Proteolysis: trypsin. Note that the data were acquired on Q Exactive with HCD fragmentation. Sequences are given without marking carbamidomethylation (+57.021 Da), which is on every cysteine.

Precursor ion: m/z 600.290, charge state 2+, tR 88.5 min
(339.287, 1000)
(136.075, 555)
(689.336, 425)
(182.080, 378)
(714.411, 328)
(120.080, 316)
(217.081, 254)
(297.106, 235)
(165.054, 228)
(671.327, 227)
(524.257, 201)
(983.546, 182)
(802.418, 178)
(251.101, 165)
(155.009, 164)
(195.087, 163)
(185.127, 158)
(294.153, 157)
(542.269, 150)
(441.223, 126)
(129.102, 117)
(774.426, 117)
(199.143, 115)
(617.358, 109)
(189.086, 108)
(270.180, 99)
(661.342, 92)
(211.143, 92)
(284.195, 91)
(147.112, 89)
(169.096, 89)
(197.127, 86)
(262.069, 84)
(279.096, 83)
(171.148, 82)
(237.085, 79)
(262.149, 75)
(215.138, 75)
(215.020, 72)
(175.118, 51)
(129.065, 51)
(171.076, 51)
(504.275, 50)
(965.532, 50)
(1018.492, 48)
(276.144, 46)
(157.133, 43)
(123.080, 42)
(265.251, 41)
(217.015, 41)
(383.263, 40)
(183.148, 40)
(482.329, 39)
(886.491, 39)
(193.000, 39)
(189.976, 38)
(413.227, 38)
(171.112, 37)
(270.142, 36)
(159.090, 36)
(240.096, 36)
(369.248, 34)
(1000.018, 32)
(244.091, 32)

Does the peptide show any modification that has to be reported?
The answer is no.

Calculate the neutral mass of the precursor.
The value is 1198.565 Da, the product of (m/z − 1.00728) and 2.

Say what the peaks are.
182.080 (y1 +Y); 297.106 (y2 +D); 195.087 (b2 +HG); 294.153 (b3 +V); 441.223 (b4 +F); 542.269 (b5 +T); 689.336 (b6 +F); 802.418 (b7 +L); 1018.492 (b9 +TD); 279.096 (y2-H2O); 276.144 (b3-H2O); 524.257 (b5-H2O); 671.327 (b6-H2O); 413.227 (a4); 661.342 (a6); 774.426 (a7); 120.080 (F immonium); 136.075 (Y immonium)

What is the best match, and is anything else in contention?
HGVFTFLTDY (confidence 99%)

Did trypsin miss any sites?
Count: 0.

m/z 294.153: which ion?
m/z 294.153 is identified as b3, representing the first 3 residues (HGV), charge 1+.

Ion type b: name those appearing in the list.
b2, b3, b4, b5, b6, b7 and b9.

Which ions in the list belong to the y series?
y1 and y2.